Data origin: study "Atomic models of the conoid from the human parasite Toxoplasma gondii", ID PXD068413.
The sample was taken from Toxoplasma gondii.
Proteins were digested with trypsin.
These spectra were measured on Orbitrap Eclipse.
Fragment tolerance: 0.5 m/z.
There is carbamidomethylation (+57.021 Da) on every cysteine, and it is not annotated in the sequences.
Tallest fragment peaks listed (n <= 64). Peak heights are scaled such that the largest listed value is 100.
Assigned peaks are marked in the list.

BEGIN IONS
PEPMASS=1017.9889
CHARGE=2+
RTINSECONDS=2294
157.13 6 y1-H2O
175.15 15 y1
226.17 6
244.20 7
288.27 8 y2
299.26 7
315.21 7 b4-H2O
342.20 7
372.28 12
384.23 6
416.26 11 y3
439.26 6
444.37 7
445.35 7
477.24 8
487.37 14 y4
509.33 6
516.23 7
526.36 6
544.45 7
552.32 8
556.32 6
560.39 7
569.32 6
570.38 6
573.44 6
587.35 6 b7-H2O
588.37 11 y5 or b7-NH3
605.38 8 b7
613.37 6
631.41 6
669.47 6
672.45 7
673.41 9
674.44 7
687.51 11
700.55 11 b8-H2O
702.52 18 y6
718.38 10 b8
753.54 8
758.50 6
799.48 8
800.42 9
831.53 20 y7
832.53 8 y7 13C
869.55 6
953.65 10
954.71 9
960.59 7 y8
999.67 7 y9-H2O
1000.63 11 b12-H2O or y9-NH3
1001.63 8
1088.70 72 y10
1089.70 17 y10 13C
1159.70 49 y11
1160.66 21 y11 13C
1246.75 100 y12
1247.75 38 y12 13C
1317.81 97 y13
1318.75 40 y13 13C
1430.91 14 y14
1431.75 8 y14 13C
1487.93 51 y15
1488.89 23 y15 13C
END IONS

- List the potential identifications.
  ASSSSQGLASAAGEENTAQLR (prob. 99%)

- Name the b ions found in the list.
  b7 and b8.